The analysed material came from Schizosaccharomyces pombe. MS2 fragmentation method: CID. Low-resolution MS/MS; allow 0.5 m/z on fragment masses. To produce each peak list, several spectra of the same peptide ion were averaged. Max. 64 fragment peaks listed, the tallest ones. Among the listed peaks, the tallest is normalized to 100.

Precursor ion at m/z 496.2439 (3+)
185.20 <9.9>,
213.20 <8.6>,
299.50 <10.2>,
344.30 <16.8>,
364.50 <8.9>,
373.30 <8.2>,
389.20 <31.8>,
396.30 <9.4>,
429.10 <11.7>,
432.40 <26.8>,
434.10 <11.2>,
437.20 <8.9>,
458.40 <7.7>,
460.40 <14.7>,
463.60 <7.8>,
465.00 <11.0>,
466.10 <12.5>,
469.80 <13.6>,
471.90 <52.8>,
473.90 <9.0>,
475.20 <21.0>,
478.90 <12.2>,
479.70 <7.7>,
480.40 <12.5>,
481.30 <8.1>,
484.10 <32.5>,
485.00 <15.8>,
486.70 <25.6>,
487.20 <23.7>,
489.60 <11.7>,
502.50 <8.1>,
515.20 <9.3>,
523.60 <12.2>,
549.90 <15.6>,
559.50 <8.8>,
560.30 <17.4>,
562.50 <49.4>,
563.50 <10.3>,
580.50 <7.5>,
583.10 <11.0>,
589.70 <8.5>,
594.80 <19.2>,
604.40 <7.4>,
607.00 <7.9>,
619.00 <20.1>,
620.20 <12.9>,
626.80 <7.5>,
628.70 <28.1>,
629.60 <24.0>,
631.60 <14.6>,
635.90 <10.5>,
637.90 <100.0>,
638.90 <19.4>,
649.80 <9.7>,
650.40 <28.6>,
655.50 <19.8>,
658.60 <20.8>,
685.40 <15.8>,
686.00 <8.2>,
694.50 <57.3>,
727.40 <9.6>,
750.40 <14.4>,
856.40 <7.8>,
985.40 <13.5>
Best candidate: VLDHFDEEINQK
Confidence: 0.99
Chemical formula: C65H99N17O23; Calculated monoisotopic mass: 1485.7100 Da; Share of listed intensity explained: 29%; Cleavages seen: 8 of 11; Protein: Nicotinamide/nicotinic acid mononucleotide adenylyltransferase (SPAC806.06c, Q9UT53); Residues: 218-229; Stretches of unproven order: H4-D6, Q11-K12
Annotated peaks:
mz,ion
637.90,y10(2+)
694.50,y11(2+)
484.10,y4-H2O or b8-H2O(2+)
389.20,y3
549.90,b9(2+)
985.40,b8
185.20,a2
727.40,b6
364.50,b6(2+)
213.20,b2
607.00,b10(2+)
856.40,b7
463.60,y11(3+)
580.50,y9(2+)